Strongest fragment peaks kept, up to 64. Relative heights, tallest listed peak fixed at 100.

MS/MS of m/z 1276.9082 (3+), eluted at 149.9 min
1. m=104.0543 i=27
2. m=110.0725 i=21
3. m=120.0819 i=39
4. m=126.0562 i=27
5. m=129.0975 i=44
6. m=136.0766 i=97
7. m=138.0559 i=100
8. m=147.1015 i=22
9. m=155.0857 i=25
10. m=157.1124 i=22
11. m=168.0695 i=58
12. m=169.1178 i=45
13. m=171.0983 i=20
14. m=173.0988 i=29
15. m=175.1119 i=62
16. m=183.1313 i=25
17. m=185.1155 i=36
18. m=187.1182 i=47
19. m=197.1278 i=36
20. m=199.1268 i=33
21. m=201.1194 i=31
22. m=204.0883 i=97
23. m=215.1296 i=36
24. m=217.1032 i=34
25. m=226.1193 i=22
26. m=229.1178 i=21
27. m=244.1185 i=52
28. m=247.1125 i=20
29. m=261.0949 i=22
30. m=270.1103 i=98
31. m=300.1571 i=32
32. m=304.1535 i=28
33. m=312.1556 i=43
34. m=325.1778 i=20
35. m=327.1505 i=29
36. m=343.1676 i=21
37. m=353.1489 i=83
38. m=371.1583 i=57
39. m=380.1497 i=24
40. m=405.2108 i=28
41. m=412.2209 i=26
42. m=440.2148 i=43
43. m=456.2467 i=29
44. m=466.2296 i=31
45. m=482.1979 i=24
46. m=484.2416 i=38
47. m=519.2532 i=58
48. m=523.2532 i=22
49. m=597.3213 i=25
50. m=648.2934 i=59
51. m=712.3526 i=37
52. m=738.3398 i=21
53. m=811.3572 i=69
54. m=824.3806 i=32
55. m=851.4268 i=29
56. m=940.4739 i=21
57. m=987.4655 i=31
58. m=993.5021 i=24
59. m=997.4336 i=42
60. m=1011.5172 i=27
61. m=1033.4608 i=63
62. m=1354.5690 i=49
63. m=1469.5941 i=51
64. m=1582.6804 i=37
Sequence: AGSPVDQTIAALSEYMEPGDTIIDGGNEWYENTER
ID confidence: 90%
Modified residues: none; Chemical formula: C164H246N42O62S; Calculated monoisotopic mass: 3827.7108 Da; Error: -2.1 ppm; Share of listed intensity explained: 41%; Bond coverage: 12 of 34; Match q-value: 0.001; Stretches of unproven order: A1-V5, D6-A10, L12-E17, P18-I22, G25-E28, T33-R35
Peak annotations:
270.1103 PGD internal
136.0766 Imm-Y
811.3572 y(6)
1033.4608 y(18)^2
648.2934 y(5)
519.2532 y(4)
371.1583 PGDT internal
1469.5941 y(12)
1354.5690 y(11)
440.2148 PVDQ internal
312.1556 PVD internal
997.4336 y(7)
484.2416 PGDTI internal
1582.6804 y(13)
851.4268 b(9)-H2O
405.2108 y(3)
1011.5172 b(11)
104.0543 Imm-M
412.2209 b(5)
597.3213 PGDTII internal
993.5021 b(11)-H2O
940.4739 b(10)
738.3398 b(8)-H2O

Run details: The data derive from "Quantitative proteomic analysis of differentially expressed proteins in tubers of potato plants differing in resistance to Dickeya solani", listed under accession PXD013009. organism=Solanum tuberosum. Conditions of this sample: material: tuber tissue. The enzyme used for digestion was trypsin. Note that the instrument was Q Exactive.